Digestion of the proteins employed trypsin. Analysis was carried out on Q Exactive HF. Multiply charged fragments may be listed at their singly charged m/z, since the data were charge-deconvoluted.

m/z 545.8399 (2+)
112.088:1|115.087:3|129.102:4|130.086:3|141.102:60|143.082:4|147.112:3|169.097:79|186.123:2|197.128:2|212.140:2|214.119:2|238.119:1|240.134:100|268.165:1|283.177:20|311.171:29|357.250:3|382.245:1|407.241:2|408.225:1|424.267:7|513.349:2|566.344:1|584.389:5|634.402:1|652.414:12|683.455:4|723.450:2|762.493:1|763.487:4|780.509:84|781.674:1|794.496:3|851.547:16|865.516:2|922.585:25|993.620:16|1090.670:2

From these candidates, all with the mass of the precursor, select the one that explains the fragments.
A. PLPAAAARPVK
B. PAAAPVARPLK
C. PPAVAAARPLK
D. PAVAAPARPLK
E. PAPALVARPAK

Option B. For the b and y ions, the match counts are 2 for A, 13 for B, 5 for C, 8 for D and 4 for E.

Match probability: 0.99
Fragment annotation:
m/z 112.088: R-17 immonium
m/z 115.087: internal-AA-28
m/z 129.102: y1-18
m/z 130.086: y1-17
m/z 141.102: a2
m/z 143.082: internal-AA
m/z 147.112: y1
m/z 169.097: b2
m/z 197.128: internal-PV
m/z 212.140: a3
m/z 214.119: internal-AAA
m/z 240.134: b3
m/z 268.165: internal-APV
m/z 283.177: a4
m/z 311.171: b4
m/z 357.250: y3
m/z 382.245: y7-17^2
m/z 407.241: b9-18^2
m/z 408.225: b5
m/z 424.267: internal-PVAR
m/z 513.349: y4
m/z 584.389: y5
m/z 634.402: internal-PVARPL
m/z 683.455: y6
m/z 763.487: y7-17
m/z 780.509: y7
m/z 851.547: y8
m/z 922.585: y9
m/z 993.620: y10
m/z 1090.670: prec